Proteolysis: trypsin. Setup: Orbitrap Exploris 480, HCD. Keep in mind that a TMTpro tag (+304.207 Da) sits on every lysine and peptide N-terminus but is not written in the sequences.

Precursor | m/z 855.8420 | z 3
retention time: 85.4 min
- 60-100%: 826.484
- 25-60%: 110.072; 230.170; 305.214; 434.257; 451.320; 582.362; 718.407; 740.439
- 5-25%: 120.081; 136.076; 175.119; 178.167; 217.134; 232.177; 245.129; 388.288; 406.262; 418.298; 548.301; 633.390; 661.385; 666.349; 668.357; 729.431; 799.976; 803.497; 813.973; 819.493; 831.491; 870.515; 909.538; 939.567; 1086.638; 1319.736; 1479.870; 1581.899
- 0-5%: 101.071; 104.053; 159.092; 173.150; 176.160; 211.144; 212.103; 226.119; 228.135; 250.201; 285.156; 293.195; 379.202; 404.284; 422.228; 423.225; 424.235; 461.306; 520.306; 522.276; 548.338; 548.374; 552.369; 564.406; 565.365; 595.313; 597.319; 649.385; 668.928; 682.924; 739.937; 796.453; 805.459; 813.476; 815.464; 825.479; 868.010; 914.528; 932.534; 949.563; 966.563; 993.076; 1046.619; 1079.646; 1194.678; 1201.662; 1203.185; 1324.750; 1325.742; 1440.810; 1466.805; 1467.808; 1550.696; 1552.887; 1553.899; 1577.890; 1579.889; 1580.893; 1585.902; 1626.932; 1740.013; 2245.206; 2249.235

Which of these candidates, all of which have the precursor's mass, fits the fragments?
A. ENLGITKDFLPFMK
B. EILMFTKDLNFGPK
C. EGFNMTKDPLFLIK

ENLGITKDFLPFMK, listed as A. Matched b and y ions stand at 21 for A, 3 for B and 3 for C.

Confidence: near certain
Peaks accounted for: imm(M) at 104.053, imm(F) at 120.081, LP internal at 211.144, PF-CO internal at 217.134, NL internal at 228.135, PF internal at 245.129, NLG internal at 285.156, intact tag at 305.214, a1 at 406.262, b1 at 434.257, y1 at 451.320, a2 at 520.306, b2 at 548.301, KD internal at 548.338, y2 at 582.362, a3 at 633.390, TKD internal at 649.385, b3 at 661.385, b7^2 at 682.924, b4 at 718.407, y3 at 729.431, b8^2 at 740.439, TKDF internal at 796.453, a5 at 803.497, b9-NH3^2 at 805.459, b5-H2O at 813.476, b9^2 at 813.973, y4 at 826.484, b5 at 831.491, y9^2 at 868.010, b10^2 at 870.515, b6-H2O at 914.528, b6 at 932.534, y5 at 939.567, y6 at 1086.638, y7 at 1201.662, b8 at 1479.870, b9 at 1626.932, b10 at 1740.013